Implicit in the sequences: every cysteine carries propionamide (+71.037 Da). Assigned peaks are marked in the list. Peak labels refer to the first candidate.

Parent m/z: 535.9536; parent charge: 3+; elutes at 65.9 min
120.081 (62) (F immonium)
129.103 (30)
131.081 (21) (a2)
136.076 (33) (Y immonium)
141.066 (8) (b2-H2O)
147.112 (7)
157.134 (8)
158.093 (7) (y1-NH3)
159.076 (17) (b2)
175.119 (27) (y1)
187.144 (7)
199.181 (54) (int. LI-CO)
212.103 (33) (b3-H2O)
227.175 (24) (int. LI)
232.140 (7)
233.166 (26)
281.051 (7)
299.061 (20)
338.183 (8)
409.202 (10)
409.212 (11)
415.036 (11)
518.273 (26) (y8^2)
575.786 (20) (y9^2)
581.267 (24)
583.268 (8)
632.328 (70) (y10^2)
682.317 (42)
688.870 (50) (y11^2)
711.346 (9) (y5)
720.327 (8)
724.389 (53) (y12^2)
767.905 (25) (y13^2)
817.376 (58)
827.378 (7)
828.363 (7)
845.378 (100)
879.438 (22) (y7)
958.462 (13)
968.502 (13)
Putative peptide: ASALIDRPAPYFER
Probability: 0.99
Other candidates: none close
Formula: C73H112N20O21
Mass error: +4.9 ppm
Backbone bonds with an ion: 9 of 13
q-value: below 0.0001
Protein: Band 4.1-like protein 3 (EPB41L3, Q9Y2J2)
Location: 419-432
Taxon: Homo sapiens
Order not fixed by the main ion series: P8-A9, P10-E13

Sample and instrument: The sample comes from Homo sapiens. The proteins were cleaved with trypsin. Fragment spectra were generated by HCD and measured on Q Exactive HF.